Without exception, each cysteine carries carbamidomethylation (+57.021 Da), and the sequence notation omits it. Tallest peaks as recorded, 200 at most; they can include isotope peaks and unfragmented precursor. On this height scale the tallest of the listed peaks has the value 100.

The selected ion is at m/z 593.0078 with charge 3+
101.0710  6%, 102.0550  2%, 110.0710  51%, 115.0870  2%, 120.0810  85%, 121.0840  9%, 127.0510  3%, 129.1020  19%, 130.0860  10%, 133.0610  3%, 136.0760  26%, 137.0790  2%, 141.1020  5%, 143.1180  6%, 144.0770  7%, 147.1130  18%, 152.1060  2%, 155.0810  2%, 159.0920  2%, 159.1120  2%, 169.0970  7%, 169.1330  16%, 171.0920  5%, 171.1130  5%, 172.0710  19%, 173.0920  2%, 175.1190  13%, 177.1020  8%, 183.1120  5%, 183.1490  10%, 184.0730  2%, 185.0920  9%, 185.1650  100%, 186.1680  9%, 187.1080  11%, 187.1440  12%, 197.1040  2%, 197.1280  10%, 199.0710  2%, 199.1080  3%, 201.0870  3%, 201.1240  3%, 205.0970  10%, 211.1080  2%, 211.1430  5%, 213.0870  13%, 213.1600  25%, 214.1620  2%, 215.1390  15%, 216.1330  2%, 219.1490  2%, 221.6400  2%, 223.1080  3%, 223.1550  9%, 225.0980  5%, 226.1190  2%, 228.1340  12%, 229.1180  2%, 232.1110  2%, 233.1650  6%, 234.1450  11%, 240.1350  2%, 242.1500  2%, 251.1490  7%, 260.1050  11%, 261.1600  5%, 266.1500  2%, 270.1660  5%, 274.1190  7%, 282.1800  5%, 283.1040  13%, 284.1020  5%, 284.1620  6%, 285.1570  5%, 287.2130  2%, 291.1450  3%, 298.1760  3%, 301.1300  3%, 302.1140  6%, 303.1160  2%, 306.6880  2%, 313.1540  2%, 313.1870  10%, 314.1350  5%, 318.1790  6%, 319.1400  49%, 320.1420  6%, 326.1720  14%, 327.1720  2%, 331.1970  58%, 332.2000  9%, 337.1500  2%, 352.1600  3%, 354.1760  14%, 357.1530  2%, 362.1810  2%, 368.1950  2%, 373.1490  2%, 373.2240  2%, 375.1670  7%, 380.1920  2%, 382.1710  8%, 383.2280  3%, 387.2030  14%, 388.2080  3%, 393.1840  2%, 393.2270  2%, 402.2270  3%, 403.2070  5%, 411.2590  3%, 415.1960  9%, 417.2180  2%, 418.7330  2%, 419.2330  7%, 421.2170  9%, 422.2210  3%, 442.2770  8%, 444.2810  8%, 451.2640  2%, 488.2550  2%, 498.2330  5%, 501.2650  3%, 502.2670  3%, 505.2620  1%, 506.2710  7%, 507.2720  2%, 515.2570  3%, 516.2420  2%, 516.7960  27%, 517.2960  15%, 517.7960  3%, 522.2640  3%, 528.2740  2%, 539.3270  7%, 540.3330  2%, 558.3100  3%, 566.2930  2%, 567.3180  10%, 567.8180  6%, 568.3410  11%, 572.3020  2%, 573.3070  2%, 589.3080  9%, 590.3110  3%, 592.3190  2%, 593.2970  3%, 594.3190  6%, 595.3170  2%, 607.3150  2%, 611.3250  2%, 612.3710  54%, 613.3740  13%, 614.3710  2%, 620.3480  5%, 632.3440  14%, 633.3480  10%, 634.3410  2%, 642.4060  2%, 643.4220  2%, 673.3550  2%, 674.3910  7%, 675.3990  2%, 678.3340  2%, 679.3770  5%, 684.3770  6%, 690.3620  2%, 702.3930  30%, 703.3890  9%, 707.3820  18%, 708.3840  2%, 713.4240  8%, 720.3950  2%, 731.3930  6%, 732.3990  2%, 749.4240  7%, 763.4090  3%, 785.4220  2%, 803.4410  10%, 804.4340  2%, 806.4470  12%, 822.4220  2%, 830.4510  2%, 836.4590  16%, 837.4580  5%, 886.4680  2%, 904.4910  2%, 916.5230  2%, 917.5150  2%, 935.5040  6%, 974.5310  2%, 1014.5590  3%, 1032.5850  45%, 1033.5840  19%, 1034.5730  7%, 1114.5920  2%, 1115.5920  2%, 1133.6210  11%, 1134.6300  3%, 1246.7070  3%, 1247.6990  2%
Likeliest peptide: VLNGFLTPVSHPALPSK
Estimated confidence: 0.99
Modified residues: none; Precursor mass error: +4.6 ppm; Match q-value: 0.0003; Organism: Neurospora crassa; Observed mass: 1776.002 Da
Interpreted peaks: 147.1130 is y1; 234.1450 is y2; 331.1970 is y3; 444.2810 is y4; 612.3710 is y6; 306.6880 is y6++; 749.4240 is y7; 836.4590 is y8; 418.7330 is y8++; 1032.5850 is y10; 516.7960 is y10++; 1133.6210 is y11; 567.3180 is y11++; 1246.7070 is y12; 213.1600 is b2; 129.1020 is y1-H2O; 130.0860 is y1-NH3; 216.1330 is y2-H2O; 313.1870 is y3-H2O; 298.1760 is y6-NH3++; 917.5150 is y9-H2O; 1014.5590 is y10-H2O; 558.3100 is y11-H2O++; 830.4510 is y16-H2O++; 185.1650 is a2; 141.1020 is internal-PA-CO; 144.0770 is internal-NG-CO; 159.1120 is internal-VS-CO; 169.0970 is internal-PA; 169.1330 is internal-PV-CO; 171.1130 is internal-TP-CO; 172.0710 is internal-NG; 177.1020 is internal-GF-CO; 183.1490 is internal-LP-CO; 185.0920 is internal-PS; 187.1080 is internal-VS; 187.1440 is internal-LT-CO; 197.1040 is internal-SH-CO; 197.1280 is internal-PV; 199.1080 is internal-TP; 205.0970 is internal-GF; 211.1430 is internal-LP; 215.1390 is internal-LT; 225.0980 is internal-SH; 228.1340 is internal-LN; 233.1650 is internal-FL-CO; 261.1600 is internal-FL; 266.1500 is internal-PVS-H2O; 282.1800 is internal-PAL; 284.1620 is internal-PVS; 285.1570 is internal-LNG; 318.1790 is internal-GFL; 319.1400 is internal-NGF; 411.2590 is internal-LTPV; 421.2170 is internal-PVSH; 589.3080 is internal-PVSHPA; 110.0710 is Imm-H; 120.0810 is Imm-F; 121.0840 is Imm-F iso1; 186.1680 is a2 iso1; 214.1620 is b2 iso1; 320.1420 is internal-NGF iso1; 332.2000 is y3 iso1; 422.2210 is internal-PVSH iso1; 517.2960 is y10++ iso1; 517.7960 is y10++ iso2; 567.8180 is y11++ iso1; 590.3110 is internal-PVSHPA iso1; 613.3740 is y6 iso1; 837.4580 is y8 iso1; 1033.5840 is y10 iso1; 1134.6300 is y11 iso1

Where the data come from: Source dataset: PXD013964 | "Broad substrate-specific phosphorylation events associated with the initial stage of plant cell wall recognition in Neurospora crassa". Sample: Neurospora crassa. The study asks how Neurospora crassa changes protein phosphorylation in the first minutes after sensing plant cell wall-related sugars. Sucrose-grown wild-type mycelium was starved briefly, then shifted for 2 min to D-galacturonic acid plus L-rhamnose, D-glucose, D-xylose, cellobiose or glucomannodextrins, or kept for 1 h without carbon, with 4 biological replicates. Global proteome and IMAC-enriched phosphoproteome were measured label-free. Recorded for this sample: strain: FGSC 2489; genotype: wild type; medium: Vogel's salts, pre-grown on 2% sucrose; treatment: glucomannodextrins; dose: 2 mM; time: 2 minute. Enzyme used for proteolysis: trypsin. Which instrument? Q Exactive.